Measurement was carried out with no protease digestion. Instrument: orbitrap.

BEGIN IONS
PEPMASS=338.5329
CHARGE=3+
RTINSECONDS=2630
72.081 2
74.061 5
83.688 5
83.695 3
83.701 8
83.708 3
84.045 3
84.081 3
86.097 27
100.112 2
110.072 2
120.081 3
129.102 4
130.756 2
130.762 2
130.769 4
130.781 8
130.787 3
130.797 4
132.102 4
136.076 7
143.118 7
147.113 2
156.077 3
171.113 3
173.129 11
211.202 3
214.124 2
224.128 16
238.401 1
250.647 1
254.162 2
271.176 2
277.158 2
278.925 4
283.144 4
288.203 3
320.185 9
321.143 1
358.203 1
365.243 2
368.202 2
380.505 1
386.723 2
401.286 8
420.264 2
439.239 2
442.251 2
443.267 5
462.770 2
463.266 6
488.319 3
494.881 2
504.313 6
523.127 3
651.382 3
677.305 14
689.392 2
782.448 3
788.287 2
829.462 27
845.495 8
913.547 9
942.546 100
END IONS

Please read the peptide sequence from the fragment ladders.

Converting the precursor at m/z 338.5329 (3+) to neutral mass gives 1012.577 Da.

y series from the C-terminal end, starting value H2O + H+ (19.018):
y1 132.102: +113.084 = L/I
y2 288.203: +156.101 = R
y3 401.286: +113.083 = L/I
y4 488.319: +87.033 = S
y6 689.392: +201.073 = a gap, perhaps N + S
y7 845.495: +156.103 = R
y8 942.546: +97.051 = P
From the end of the y ladder to the whole peptide (MH+): 71.04 = A

That gives APR{201.073}SLRL; these steps do not settle the rest. I and L are not distinguished.

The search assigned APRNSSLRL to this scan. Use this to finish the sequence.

Gap 201.073 -> NS (201.075)
Whole peptide: calculated 1012.578 Da, measured 1012.577.

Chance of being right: 99%
Interpreted peaks:
imm. L/I: 86.097
y1: 132.102
int(PR): 254.162
y2-NH3: 271.176
y2: 288.203
int(PRN): 368.202
y3: 401.286
b4: 439.239
y8-H2O++: 462.770
y8-NH3++: 463.266
y4: 488.319
y6: 689.392
y7: 845.495
y8: 942.546